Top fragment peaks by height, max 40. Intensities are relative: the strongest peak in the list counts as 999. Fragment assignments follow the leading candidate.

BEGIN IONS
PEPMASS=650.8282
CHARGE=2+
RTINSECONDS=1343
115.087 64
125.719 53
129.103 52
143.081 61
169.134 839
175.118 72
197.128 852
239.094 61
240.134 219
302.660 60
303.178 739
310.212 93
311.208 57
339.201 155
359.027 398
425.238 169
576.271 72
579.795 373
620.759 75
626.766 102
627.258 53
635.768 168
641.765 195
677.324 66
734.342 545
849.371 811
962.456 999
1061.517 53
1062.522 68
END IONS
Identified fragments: y1 +R at 175.118 | y2 +Q at 303.178 | y5 +TGD at 576.271 | y6 +T at 677.324 | y7 +G at 734.342 | y8 +D at 849.371 | y9 +I at 962.456 | y10 +V at 1061.517 | y11 2+ +P at 579.795 | b2 +AA at 143.081 | b3 +P at 240.134 | b4 +V at 339.201 | a2 at 115.087 | a4 at 311.208 | PV-CO internal at 169.134 | PV internal at 197.128 | PVI internal at 310.212 | PVID internal at 425.238 | y10 iso1 at 1062.522
Shortlist:
  AAPVIDGTTGDQR | 0.99
Modified residues: none
Molecular formula: C53H89N17O21
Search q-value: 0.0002
Order taken from the database: T9-D11

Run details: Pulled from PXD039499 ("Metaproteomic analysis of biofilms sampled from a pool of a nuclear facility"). The proteins were cleaved with trypsin. Instrument used: Q Exactive HF.